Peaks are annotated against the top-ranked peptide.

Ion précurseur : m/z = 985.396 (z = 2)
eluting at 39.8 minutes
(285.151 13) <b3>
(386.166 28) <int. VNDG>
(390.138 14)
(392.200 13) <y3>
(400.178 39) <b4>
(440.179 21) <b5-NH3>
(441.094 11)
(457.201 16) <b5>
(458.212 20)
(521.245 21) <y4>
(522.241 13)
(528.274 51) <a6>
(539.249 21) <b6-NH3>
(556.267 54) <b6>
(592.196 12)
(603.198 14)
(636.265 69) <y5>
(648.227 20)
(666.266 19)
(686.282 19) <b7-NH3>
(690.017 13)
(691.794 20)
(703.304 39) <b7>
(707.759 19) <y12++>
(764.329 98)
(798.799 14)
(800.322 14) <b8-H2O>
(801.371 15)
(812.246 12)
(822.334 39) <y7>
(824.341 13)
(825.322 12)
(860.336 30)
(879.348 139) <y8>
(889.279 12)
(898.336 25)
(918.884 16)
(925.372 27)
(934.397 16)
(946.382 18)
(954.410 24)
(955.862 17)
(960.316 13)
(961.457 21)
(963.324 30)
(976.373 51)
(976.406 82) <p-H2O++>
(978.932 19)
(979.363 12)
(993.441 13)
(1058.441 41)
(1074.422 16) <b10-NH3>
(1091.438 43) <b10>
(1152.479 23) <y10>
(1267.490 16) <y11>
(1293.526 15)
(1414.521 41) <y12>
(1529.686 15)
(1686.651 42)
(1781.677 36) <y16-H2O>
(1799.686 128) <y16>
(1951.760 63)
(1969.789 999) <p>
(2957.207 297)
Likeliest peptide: AVNDGVM(ox)DC(cam)LGGEDEMNK
How sure: secure
PTMs: oxidation on M7 and carbamidomethylation on C9
Calculated mass: 1968.7863 Da
Cleavages seen: 12 of 17
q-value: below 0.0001
Protein: trypsin (CFI, A0A673W3Y2)
Protein positions: 347-364
Order taken from the database: A1-V2, C9-L10, G12-E13, M16-K18

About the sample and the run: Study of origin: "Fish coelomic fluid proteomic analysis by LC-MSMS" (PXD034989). enzyme=trypsin. Acquired on timsTOF Pro.